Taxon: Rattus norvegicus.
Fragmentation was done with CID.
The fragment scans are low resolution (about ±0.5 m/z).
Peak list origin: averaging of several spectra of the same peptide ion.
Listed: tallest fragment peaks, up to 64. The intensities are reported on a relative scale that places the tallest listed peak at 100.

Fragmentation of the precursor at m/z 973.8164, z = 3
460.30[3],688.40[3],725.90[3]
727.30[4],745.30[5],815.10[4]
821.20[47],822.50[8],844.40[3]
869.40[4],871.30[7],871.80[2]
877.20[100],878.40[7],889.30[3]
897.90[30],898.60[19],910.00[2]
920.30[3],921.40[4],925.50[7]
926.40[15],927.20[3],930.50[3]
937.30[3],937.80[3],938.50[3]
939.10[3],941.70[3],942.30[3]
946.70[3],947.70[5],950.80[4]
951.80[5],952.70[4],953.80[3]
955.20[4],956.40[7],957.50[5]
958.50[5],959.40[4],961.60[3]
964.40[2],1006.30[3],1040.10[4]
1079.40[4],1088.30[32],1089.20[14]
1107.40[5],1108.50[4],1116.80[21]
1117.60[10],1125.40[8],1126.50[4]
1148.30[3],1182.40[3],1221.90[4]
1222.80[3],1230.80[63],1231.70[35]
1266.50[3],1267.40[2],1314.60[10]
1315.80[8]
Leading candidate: SGFPAPMGPPSVPPSFRPEDELEHLTK
Est. probability: 90%
PTMs: none
Monoisotopic mass: 2918.4273 Da
Intensity explained: 56%
Bond coverage: 7 of 26
Fragment ions: 869.40 y7, 897.90 y15++, 947.70 y16++, 1088.30 y19++, 1116.80 y20++, 1230.80 y22++, 821.20 y22+++, 1314.60 y24++, 877.20 y24+++, 460.30 b5, 688.40 b7, 745.30 b8, 1125.40 b12, 727.30 b8-H2O, 921.40 b10-H2O, 1126.50 b12 iso1